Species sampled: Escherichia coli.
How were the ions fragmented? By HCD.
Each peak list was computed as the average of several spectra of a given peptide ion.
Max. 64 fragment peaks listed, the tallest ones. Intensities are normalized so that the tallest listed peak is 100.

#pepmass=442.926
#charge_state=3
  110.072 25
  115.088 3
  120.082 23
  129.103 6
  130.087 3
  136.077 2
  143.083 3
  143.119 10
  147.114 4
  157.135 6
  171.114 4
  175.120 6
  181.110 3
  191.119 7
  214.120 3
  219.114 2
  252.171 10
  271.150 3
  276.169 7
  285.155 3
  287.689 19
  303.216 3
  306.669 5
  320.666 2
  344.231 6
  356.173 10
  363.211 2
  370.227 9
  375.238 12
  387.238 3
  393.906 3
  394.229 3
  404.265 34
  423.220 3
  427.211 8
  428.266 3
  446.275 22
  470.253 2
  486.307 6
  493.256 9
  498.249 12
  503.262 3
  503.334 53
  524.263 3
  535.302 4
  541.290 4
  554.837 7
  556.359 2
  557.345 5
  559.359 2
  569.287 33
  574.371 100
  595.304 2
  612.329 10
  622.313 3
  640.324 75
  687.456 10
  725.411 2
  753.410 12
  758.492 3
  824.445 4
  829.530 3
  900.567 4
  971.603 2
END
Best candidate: FAHAAAAIAVTRK, probability 99%
Modified residues: none
Matched intensity: 85%
Protein match: Ribokinase (rbsK, P0A9J6)
Taxon: Escherichia coli
Order not shown by the fragments: none
Peak annotations:
574.371,y5
640.324,b7
503.334,y4
404.265,y3
569.287,b6
110.072,immonium H
120.082,immonium F
287.689,y5^2
753.410,b8
498.249,b5
252.171,y4^2
687.456,y6
612.329,a7
143.119,int AV-CO
356.173,b3
370.227,y11^3
427.211,b4
554.837,y11^2
191.119,a2
129.103,y1-H2O
344.231,y6^2
486.307,y10^2
557.345,y5-NH3
541.290,a6
147.114,y1
171.114,int AV
824.445,b9
900.567,y9
428.266,int AVTR
214.120,int AAA
285.155,int AAAA
758.492,y7
622.313,b7-H2O
393.906,y12^3
143.083,int AA
115.088,int AA-CO
387.238,y3-NH3
303.216,y2
829.530,y8
130.087,y1-NH3
971.603,y10
470.253,a5
320.666,b7^2
219.114,b2
556.359,y5-H2O
725.411,a8